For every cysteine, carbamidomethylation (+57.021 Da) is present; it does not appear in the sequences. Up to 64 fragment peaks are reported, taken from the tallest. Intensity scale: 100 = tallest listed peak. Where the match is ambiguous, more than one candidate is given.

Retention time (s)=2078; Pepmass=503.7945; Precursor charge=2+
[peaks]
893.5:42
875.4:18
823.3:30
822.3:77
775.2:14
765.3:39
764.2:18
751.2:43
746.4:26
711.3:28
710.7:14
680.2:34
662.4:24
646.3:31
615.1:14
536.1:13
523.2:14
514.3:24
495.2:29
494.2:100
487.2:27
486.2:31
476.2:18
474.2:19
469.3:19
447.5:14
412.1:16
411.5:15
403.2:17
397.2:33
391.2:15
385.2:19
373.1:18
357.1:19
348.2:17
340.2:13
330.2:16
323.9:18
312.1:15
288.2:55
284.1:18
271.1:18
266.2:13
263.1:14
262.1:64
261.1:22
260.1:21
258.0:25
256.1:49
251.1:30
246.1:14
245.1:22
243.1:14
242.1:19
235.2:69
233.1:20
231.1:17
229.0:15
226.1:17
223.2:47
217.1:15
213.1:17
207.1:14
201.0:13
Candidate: LAAAWPHLK
Est. probability: 0.99
Runners-up: none close
Elemental formula: C49H75N13O10 | Monoisotopic mass: 1005.5760 Da | Precursor error: -1.5 ppm | Intensity explained: 27% | Bond coverage: 7 of 8 | Measured neutral mass: 1005.574 Da | Order not shown by the fragments: L8-K9
Labelled peaks: [(242.1, "y(2)-H2O"), (256.1, "b(3)"), (260.1, "y(2)"), (397.2, "y(3)"), (494.2, "y(4)"), (680.2, "y(5)"), (751.2, "y(6)"), (822.3, "y(7)"), (823.3, "y(7) M+1"), (893.5, "y(8)")]

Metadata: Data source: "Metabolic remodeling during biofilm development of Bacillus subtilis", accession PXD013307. Species sampled: Bacillus subtilis subsp. subtilis NCIB 3610 = ATCC 6051 = DSM 10. The sample: strain: NCIB 3610; material: pellicle biofilm cells; time: 28 h. Digestion enzyme: trypsin. Fragmentation mode: HCD. The fragment scans are low resolution (about ±0.5 m/z).